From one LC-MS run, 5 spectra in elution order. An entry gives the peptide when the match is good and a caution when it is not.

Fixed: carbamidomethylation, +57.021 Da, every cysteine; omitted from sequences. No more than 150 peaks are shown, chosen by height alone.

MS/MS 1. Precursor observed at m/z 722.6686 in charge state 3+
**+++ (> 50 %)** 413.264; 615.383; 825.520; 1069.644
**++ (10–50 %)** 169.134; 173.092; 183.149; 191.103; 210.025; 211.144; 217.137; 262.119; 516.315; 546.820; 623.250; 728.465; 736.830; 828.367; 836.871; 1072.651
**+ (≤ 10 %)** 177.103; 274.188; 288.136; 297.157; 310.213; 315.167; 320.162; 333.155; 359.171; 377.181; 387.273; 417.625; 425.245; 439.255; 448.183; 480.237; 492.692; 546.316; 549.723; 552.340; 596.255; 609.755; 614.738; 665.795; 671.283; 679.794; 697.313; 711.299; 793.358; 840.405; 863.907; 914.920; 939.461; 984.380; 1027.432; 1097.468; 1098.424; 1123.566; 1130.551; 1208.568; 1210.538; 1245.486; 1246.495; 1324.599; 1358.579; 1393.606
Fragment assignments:
191.103 y2+ +AT
262.119 b2+ +FN
333.155 b3+ +A
448.183 b4+ +D
1098.424 b10+
1245.486 b11+ +F
623.250 b11++
1358.579 b12+ +I
679.794 b12++
793.358 b14++ +LN
836.871 b15++ +S
914.920 b17++ +VG
173.092 y2-H2O+
320.162 y3-H2O+
377.181 y4-H2O+
614.738 b11-NH3++
671.283 b12-NH3++
828.367 b15-NH3++
1246.495 b11+ isotope
Rank 1: FNADSDSSHHFILNSVGFAT
Est. probability: 0.99
Modifications: none
Elemental formula: C96H136N26O32
Mass error: +1.2 ppm
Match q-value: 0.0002
Source protein: Kininogen (LOC106584303, A0A1S3PBB7)
Position in protein: 172-191

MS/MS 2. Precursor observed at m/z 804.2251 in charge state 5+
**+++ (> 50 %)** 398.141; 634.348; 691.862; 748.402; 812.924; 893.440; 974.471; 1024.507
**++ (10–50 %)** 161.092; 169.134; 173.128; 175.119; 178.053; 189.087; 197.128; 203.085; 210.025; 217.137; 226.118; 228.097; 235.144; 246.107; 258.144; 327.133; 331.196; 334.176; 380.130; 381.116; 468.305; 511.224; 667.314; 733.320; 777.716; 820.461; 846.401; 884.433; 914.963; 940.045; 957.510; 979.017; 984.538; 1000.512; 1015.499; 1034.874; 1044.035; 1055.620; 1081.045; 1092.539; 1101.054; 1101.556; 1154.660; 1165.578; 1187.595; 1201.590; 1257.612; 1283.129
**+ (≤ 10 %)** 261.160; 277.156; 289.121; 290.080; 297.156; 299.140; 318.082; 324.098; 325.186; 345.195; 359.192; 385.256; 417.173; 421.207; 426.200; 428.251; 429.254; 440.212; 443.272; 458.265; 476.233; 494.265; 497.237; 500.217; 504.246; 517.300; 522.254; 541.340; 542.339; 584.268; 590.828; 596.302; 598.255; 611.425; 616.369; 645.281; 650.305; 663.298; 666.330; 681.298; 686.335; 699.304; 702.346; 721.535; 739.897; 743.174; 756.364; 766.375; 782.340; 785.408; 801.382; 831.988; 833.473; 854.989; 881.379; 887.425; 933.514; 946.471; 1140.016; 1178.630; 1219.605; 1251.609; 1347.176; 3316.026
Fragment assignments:
175.119 y1+ +R
616.369 y5+
820.461 y7+ +GF
517.300 y9++ +GR
345.195 y9+++
590.828 y10++ +F
634.348 y11++ +S
691.862 y12++ +D
748.402 y13++ +I
812.924 y14++ +E
974.471 y16++ +YC
1283.129 y21++
1347.176 y22++ +K
189.087 b2+ +TS
246.107 b3+ +G
359.192 b4+ +L
522.254 b5+ +Y
946.471 b24+++
739.897 y13-NH3++
884.433 y15-NH3++
1015.499 y17-NH3++
228.097 b3-H2O+
504.246 b5-H2O+
667.314 b6-H2O+
766.375 b7-H2O+
161.092 a2+
331.196 a4+
258.144 internal SGL
334.176 internal GLY
421.207 internal SGLY
426.200 internal YYV
497.237 internal GLYY
Rank 1: TSGLYYVKPLMAKEQ[Deamidated]FLVYCEIDSFGRGFTVLQR
Est. probability: 0.45
Lower-ranked matches: TSGLYYVKPLMAKEQFLVYCEIDSFGRGFTVLQR selected as M+1 (0.45)
Source protein: ribonuclease H (LOC106609923, A0ABM3F5J3)
Position in protein: 225-258

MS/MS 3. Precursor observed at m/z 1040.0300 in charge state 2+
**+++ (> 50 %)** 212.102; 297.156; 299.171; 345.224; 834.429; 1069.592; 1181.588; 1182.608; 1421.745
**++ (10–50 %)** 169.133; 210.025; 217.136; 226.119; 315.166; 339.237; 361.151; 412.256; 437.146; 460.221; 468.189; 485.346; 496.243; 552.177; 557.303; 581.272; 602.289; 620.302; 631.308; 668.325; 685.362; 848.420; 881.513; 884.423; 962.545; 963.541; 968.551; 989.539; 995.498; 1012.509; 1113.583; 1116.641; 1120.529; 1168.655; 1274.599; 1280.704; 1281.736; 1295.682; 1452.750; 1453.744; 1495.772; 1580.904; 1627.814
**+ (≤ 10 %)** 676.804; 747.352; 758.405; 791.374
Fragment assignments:
345.224 y3+ +GIR
557.303 y5+ +PD
685.362 y6+ +Q
848.420 y7+ +Y
995.498 y8+ +F
1181.588 y10+ +SV
1452.750 y13+ +GTI
315.166 b3+ +VNT
297.156 b3-H2O+
460.221 b4-H2O+
1453.744 y13+ isotope
Rank 1: VNTYFGTISVFYQPDGIR selected as M+2
Est. probability: 0.90
Modifications: none
Elemental formula: C97H141N23O28
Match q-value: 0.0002
Source protein: Inter-alpha-trypsin inhibitor heavy chain H2 (LOC106576198, A0A1S3N022)
Position in protein: 747-764

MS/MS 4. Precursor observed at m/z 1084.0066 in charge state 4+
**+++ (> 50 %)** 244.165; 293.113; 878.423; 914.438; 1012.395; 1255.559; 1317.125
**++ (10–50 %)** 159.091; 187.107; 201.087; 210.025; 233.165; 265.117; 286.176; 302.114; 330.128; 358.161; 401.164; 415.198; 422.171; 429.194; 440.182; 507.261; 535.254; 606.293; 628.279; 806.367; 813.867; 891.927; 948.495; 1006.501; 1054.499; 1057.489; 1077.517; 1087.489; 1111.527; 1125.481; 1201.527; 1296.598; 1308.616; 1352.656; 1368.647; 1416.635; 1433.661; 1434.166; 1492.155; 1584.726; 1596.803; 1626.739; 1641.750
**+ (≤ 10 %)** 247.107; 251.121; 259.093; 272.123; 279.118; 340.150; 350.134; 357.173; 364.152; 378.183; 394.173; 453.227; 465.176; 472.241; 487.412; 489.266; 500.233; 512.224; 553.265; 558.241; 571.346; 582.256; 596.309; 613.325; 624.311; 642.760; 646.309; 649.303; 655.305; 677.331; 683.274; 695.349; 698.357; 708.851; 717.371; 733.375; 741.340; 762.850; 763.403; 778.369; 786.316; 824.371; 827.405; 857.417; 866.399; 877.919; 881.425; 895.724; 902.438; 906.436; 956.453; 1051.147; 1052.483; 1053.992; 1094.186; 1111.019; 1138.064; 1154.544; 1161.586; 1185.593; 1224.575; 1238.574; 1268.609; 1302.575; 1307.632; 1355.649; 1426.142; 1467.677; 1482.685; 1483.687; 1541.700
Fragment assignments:
698.357 y5+
827.405 y6+ +E
914.438 y7+ +S
1201.527 y10+ +DGD
1302.575 y11+ +T
1626.739 y14+ +PLN
813.867 y14++
877.919 y15++ +K
906.436 y16++ +G
1053.992 y19++ +HGT
1111.019 y20++ +N
1268.609 y23++ +SQ[Deamidated]V
1317.125 y24++ +P
878.423 y24+++
1352.656 y25++ +A
956.453 y26+++ +Y
1584.726 y28++ +WD
293.113 b2+ +EY
440.182 b3+ +F
553.265 b4+ +I
624.311 b5+ +A
695.349 b6+ +A
824.371 b7+ +E
1052.483 b9+ +EV
1308.616 y24-NH3++
1482.685 y27-H2O++
422.171 b3-H2O+
535.254 b4-H2O+
606.293 b5-H2O+
677.331 b6-H2O+
806.367 b7-H2O+
265.117 a2+
596.309 a5+
201.087 internal AE
259.093 internal EE
272.123 internal AAE
302.114 internal WD
330.128 internal AEE
340.150 internal EEV-H2O
350.134 internal DYA
358.161 internal EEV
415.198 internal LWD
465.176 internal WDY
159.091 Imm-W
1111.527 y20++ isotope
Rank 1: EYFIAAEEVLWDYAPSQ[Deamidated]VNHGTGKPLNTDGDSETFFQR
Est. probability: 0.40
Lower-ranked matches: EYFIAAEEVLWDYAPSQVN[Deamidated]HGTGKPLNTDGDSETFFQR (0.40)

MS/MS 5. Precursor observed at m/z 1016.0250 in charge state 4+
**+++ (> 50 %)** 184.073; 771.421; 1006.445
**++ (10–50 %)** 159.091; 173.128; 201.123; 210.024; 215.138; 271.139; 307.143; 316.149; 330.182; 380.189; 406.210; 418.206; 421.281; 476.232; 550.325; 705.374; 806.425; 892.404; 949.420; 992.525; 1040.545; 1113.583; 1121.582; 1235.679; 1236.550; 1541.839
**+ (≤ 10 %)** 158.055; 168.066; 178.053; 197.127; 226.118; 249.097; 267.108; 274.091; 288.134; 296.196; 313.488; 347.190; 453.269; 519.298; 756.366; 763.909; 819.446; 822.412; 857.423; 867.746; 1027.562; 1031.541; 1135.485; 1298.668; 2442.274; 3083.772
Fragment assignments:
347.190 y3+ +AEK
476.232 y4+ +E
892.404 y8+
949.420 y9+ +G
1006.445 y10+ +G
1135.485 y11+ +E
1236.550 y12+ +T
267.108 b2+ +EH
380.189 b3+ +I
857.423 b7+
1113.583 b19++
249.097 b2-H2O+
1031.541 b18-NH3++
Rank 1: EHITQTFPNINDLVKQSIFISVSVLTEGGGEMVEAEK selected as M+1
Est. probability: 0.85
Modifications: none
Elemental formula: C179H287N45O60S
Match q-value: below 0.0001

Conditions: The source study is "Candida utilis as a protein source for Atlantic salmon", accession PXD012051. The sample material stems from Salmo salar. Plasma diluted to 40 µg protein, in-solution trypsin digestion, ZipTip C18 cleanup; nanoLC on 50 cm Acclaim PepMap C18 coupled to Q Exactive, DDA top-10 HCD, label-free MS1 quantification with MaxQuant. Recorded for this sample: material: blood plasma. The protease used was trypsin. Spectra from Q Exactive.